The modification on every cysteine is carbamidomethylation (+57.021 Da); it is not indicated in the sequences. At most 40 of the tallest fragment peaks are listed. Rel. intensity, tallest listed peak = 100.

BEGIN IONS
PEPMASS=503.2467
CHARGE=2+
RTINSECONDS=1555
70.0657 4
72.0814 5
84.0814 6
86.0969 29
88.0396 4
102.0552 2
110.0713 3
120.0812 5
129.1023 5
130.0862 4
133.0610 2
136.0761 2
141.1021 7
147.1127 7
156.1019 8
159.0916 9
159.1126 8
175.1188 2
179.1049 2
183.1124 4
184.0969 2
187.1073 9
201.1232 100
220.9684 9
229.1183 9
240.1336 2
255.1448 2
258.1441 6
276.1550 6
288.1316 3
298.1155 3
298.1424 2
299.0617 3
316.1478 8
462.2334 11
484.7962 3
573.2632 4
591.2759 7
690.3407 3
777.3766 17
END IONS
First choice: DISVEWEK (secure)
Mods: none | Molecular formula: C45H68N10O16 | Precursor error: -2.6 ppm | Bonds covered: 6 of 7 | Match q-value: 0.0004 | Observed mass: 1004.479 Da | Peptide ends: one end was not made by the enzyme
Interpreted peaks:
a2 201.1232
Imm-L/I 86.0969
y6 777.3766
y3 462.2334
int. SV 187.1073
Imm-W 159.0916
b2 229.1183
b3 316.1478
int. SV-CO 159.1126
y1 147.1127
y4 591.2759
y2 276.1550
y2-H2O 258.1441
Imm-K-NH3 84.0814
y1-H2O 129.1023
Imm-V 72.0814
y4-H2O 573.2632
a1 88.0396
y1-NH3 130.0862
y5 690.3407
Imm-E 102.0552
b3-H2O 298.1424

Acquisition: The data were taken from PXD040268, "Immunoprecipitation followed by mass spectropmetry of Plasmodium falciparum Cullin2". Sample from Plasmodium falciparum 3D7. Experimental condition: material: asexual blood-stage parasites (saponin-isolated); extract: anti-HA immunoprecipitate. Enzyme: trypsin. The measurements used Q Exactive HF as the mass spectrometer and HCD for fragmentation.